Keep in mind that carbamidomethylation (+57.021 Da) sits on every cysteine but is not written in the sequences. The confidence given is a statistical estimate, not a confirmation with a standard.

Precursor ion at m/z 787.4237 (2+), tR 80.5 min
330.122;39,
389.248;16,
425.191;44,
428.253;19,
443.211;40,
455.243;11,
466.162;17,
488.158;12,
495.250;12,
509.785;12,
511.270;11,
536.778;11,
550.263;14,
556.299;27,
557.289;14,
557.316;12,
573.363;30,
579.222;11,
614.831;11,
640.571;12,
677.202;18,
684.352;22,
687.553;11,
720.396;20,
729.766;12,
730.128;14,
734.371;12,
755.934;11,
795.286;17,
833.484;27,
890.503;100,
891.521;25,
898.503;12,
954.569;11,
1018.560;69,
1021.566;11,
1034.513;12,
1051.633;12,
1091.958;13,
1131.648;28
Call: EAEIIQGIM[Oxidation]ALLTR
Match probability: 99%
Lower-ranked matches: none found
Mods: oxidation on M9
Monoisotopic mass: 1572.8545 Da
Precursor error: -13.8 ppm
Share of listed intensity explained: 54%
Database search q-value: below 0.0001
Assigned peaks: 330.122 b3+ | 389.248 y3+ | 443.211 b4+ | 509.785 y9++ | 556.299 b5+ | 557.316 y10-H2O++ | 573.363 y5+ | 684.352 b6+ | 720.396 y6+ | 833.484 y7+ | 890.503 y8+ | 954.569 y9-CH4SO+ | 1018.560 y9+ | 1131.648 y10+

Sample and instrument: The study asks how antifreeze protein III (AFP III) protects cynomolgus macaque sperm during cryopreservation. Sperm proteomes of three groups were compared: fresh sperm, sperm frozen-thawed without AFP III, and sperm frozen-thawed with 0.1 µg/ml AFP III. Sample conditions: organism: Macaca fascicularis; material: sperm. The sample was digested using trypsin. Instrument used: timsTOF Pro.